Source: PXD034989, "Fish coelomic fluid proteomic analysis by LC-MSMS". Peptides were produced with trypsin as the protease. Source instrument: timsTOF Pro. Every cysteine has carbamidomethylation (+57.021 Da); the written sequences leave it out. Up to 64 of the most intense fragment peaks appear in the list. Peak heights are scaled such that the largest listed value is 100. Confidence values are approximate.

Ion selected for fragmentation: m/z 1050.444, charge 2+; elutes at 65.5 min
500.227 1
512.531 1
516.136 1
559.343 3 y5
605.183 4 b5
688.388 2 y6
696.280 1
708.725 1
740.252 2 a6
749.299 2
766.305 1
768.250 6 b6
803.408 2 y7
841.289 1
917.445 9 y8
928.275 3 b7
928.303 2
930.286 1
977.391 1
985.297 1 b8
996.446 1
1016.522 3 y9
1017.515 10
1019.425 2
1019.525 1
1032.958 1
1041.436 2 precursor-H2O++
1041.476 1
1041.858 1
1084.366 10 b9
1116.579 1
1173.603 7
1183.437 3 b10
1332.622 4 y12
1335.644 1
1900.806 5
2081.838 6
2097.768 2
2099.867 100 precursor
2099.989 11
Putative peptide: AECDEYCGVVNDEGELLK (confidence 99%)
Formula: C86H134N22O35S2; Bond coverage: 9 of 17; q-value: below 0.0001